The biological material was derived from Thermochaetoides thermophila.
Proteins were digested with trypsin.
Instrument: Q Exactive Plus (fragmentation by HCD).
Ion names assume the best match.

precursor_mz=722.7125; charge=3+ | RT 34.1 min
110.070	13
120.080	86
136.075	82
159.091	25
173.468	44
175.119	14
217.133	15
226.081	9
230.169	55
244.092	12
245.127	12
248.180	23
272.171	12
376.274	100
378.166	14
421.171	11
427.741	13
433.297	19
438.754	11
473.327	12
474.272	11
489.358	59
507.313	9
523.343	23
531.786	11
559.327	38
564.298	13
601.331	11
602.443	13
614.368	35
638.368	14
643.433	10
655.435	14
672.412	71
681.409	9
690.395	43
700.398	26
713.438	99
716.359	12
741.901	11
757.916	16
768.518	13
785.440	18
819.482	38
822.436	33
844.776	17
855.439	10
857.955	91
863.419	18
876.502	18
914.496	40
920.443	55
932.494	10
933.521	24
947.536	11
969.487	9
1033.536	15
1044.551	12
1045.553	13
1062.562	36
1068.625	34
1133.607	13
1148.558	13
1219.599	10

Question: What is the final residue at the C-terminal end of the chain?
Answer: Arginine (R)

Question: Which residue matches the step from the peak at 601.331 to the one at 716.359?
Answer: The residue mass of aspartate (D) is 115.027, which matches the gap of 115.028.

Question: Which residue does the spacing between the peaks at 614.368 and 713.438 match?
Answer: Here the gap is 99.070, a match for valine (V) with its residue mass of 99.068.

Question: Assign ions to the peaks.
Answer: y1 +R 175.119; y2 +P 272.171; y5 +ESL 601.331; y6 +D 716.359; y7 +F 863.419; y8 +G 920.443; y9 +L 1033.536; y10 +D 1148.558; y11 +A 1219.599; b4 614.368; b5 +V 713.438; b6 +Y 876.502; b7 +A 947.536; b9 +AD 1133.607; int(YAAD) 421.171; F immonium 120.080; Y immonium 136.075; intact tag 230.169

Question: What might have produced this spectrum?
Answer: (+229.16)-EALAVYAADLGFDESLPR
Confidence: 99%
Alternative assignments: none in contention

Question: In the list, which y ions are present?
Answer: y1, y2, y5, y6, y7, y8, y9, y10 and y11.